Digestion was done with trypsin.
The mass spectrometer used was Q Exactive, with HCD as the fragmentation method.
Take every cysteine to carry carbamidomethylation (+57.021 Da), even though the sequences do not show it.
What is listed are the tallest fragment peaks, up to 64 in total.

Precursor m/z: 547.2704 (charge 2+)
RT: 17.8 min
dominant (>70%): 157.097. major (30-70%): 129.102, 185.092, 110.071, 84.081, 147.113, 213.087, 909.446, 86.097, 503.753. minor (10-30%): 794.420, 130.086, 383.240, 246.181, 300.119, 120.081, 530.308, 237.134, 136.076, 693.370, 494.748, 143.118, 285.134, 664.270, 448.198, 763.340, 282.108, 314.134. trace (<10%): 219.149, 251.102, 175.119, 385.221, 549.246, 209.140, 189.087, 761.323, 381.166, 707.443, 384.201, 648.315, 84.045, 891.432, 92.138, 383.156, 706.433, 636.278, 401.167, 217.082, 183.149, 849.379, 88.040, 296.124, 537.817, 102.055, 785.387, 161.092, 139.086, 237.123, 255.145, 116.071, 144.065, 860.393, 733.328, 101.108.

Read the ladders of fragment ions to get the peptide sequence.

From precursor m/z 547.2704 and charge 2+, the neutral mass comes to 1092.526 Da.

y ions in order from the C-terminus, measured from water plus a proton (19.018):
y1 147.113: +128.095 = K
y2 246.181: +99.068 = V
y3 383.240: +137.059 = H
y4 530.308: +147.068 = F
y5 693.370: +163.062 = Y
y6 794.420: +101.050 = T
y7 909.446: +115.026 = D
Last y ion to MH+: 184.09 = possibly P + S

Start at 1.007 (a proton) and follow the b series from the N-terminus:
b2 185.092: +184.085 = possibly P + S
b3 300.119: +115.027 = D
b4 401.167: +101.048 = T

The steps fix [184.085 Da]DTYFHVK, where a mass stands for residues that they leave open.

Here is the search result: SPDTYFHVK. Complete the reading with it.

184.085 Da is SP, whose residues add up to 184.085.
The peptide's calculated mass is 1092.524 Da.

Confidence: 0.99
Labelled peaks: y1 147.113, y2 246.181, y3 383.240, y4 530.308, y5 693.370, y6 794.420, y7 909.446, y8^2+ 503.753, b2 185.092, b3 300.119, b4 401.167, y1-18 129.102, y1-17 130.086, y7-18 891.432, y8-18^2+ 494.748, b3-18 282.108, b4-18 383.156, a2 157.097, internal-DT-28 189.087, internal-HV-28 209.140, internal-PD 213.087, internal-DT 217.082, internal-HV 237.134, internal-FH 285.134, internal-PDT-18 296.124, internal-PDT 314.134, internal-FHV 384.201, internal-YFH 448.198, internal-TYFH 549.246, internal-PDTYFH 761.323, immonium K-17 84.081, immonium D 88.040, immonium K 101.108, immonium H 110.071, immonium F 120.081, immonium Y 136.076